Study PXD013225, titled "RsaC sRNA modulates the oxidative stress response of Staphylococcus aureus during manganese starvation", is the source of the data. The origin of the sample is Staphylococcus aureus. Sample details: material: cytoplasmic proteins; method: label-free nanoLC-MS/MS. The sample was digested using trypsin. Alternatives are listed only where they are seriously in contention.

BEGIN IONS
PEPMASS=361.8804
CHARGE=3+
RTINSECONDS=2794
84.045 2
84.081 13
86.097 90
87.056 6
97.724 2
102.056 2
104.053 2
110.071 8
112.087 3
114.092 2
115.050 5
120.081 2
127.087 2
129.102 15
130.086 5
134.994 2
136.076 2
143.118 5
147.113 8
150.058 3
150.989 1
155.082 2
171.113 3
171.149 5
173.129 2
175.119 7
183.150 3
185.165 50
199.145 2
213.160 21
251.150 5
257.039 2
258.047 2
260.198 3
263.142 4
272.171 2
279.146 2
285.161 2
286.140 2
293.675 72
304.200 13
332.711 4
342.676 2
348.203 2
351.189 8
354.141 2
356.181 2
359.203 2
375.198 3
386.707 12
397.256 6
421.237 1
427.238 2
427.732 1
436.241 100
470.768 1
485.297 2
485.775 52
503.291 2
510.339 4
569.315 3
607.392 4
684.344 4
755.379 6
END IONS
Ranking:
- IVVADARSPR	99%
Molecular formula: C46H82N16O14
Calculated monoisotopic mass: 1082.6196 Da
Precursor error: -0.2 ppm
Explained intensity: 75%
Bond coverage: 8 of 9
Protein: Small ribosomal subunit protein bS16 (rpsP, P66439)
Protein positions: 20-29
Protein's organism: Staphylococcus aureus
Observed mass: 1082.619 Da
Order taken from the database: A6-R7
Peak annotations: Imm-L/I = 86.097, Imm-R-NH3 = 112.087, int. VA-CO = 143.118, int. VA = 171.113, int. VV-CO = 171.149, y1 = 175.119, a2 = 185.165, int. VV = 199.145, b2 = 213.160, y2 = 272.171, y5-NH3^2+ = 285.161, int. VAD = 286.140, y5^2+ = 293.675, y6-NH3^2+ = 342.676, y6^2+ = 351.189, y3 = 359.203, y7^2+ = 386.707, y8-H2O^2+ = 427.238, y8-NH3^2+ = 427.732, y8^2+ = 436.241, y9^2+ = 485.775, y5-NH3 = 569.315, y6-NH3 = 684.344, y7-NH3 = 755.379